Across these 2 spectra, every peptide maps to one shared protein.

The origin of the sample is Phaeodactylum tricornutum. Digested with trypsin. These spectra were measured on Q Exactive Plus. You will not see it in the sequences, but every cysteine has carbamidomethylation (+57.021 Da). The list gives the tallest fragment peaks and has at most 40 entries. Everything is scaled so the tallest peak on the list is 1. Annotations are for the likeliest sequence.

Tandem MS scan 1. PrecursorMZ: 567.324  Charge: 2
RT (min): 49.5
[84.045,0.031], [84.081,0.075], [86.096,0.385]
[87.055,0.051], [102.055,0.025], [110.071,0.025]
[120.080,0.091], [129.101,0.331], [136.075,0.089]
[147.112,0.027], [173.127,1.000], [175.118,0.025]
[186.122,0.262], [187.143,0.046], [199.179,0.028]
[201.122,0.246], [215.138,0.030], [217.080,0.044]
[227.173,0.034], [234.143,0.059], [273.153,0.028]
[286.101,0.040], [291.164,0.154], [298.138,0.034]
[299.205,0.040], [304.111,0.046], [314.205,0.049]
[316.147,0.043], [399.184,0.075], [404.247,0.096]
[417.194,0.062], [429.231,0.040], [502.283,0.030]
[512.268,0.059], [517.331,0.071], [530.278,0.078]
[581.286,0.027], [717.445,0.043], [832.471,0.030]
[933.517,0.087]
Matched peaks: 234.143 (y2 +KS), 291.164 (y3 +G), 404.247 (y4 +I), 517.331 (y5 +L), 717.445 (y7 +SI), 832.471 (y8 +D), 933.517 (y9 +T), 201.122 (b2 +SL), 417.194 (b4 +TD), 273.153 (y3-H2O), 399.184 (b4-H2O), 173.127 (a2), 186.122 (int. GK), 187.143 (int. LT-CO), 199.179 (int. IL-CO), 215.138 (int. LT), 217.080 (int. TD), 227.173 (int. IL), 286.101 (int. TDS-H2O), 298.138 (int. DSI-H2O), 299.205 (int. IGK), 304.111 (int. TDS), 314.205 (int. SIL), 316.147 (int. DSI), 429.231 (int. DSIL), 84.081 (immonium K-NH3), 86.096 (immonium L/I)
Best candidate: SLTDSILIGKS (0.98)

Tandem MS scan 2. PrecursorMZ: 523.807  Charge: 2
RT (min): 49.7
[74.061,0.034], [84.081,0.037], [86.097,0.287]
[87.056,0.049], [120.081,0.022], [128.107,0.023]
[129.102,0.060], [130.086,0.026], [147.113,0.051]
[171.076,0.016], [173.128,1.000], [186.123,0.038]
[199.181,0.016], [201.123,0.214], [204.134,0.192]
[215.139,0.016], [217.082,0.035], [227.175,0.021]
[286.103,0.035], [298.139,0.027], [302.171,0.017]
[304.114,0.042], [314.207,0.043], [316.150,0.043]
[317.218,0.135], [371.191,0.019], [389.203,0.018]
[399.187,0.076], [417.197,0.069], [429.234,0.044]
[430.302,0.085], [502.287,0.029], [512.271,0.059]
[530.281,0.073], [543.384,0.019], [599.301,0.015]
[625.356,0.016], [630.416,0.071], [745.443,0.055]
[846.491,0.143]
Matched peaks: 147.113 (y1 +K), 204.134 (y2 +G), 317.218 (y3 +I), 430.302 (y4 +L), 543.384 (y5 +I), 630.416 (y6 +S), 745.443 (y7 +D), 846.491 (y8 +T), 201.123 (b2 +SL), 302.171 (b3 +T), 417.197 (b4 +D), 129.102 (y1-H2O), 130.086 (y1-NH3), 186.123 (y2-H2O), 399.187 (b4-H2O), 599.301 (b6-H2O), 173.128 (a2), 389.203 (a4), 199.181 (int. IL-CO), 215.139 (int. LT), 217.082 (int. TD), 227.175 (int. IL), 286.103 (int. TDS-H2O), 298.139 (int. DSI-H2O), 304.114 (int. TDS), 314.207 (int. SIL), 316.150 (int. DSI), 429.234 (int. DSIL), 74.061 (immonium T), 84.081 (immonium K-NH3), 86.097 (immonium L/I)
Best candidate: SLTDSILIGK (0.99)

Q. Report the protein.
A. Small ribosomal subunit protein uS2c (rps2, A0T0E0).

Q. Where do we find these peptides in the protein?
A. SLTDSILIGK (216-225), SLTDSILIGKS (216-226).

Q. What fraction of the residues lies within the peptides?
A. They account for 11 of the protein's 226 residues (5%).